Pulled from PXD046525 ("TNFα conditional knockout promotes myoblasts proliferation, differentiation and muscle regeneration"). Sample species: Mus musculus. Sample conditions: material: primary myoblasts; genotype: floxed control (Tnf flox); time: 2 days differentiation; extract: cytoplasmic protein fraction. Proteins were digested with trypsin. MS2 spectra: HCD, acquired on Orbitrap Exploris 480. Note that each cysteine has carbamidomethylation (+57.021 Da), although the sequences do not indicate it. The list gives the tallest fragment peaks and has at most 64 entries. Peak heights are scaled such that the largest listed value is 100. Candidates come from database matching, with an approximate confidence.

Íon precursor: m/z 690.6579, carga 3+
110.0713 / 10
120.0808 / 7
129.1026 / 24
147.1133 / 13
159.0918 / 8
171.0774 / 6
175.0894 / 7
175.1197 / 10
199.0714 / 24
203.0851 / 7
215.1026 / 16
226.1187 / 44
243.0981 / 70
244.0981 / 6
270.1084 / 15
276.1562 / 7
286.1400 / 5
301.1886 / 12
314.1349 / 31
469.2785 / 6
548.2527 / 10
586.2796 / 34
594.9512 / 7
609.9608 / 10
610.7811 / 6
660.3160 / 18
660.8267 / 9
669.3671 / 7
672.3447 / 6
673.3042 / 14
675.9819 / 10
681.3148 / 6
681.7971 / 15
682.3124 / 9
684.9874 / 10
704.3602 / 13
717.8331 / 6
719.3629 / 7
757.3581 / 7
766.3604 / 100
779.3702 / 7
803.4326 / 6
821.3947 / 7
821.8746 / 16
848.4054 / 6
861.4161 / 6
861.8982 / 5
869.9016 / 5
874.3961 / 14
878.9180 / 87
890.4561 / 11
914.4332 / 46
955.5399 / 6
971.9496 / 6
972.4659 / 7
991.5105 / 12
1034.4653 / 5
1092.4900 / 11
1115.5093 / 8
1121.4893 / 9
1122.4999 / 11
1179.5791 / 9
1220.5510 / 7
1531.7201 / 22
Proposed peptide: (+26)-TDAPQPDVKDEEGKEEEK 65%; alternatively something unlisted 35%
Annotation:
129.1026 y(1)-18
147.1133 y(1)
215.1026 a(2)
226.1187 internal PQ
243.0981 b(2)
276.1562 y(2)
286.1400 a(3)
314.1349 b(3)
586.2796 y(15)^3+
609.9608 y(16)^3+
610.7811 y(10)^2+
660.3160 y(11)^2+
684.9874 precursor-17^3+
717.8331 y(12)^2+
719.3629 y(6)
757.3581 y(13)-18^2+
766.3604 y(13)^2+
821.3947 y(14)-18^2+
821.8746 y(14)-17^2+
848.4054 y(7)
869.9016 y(15)-18^2+
878.9180 y(15)^2+
914.4332 y(16)^2+
971.9496 y(17)^2+
1092.4900 y(9)
1220.5510 y(10)
1531.7201 y(13)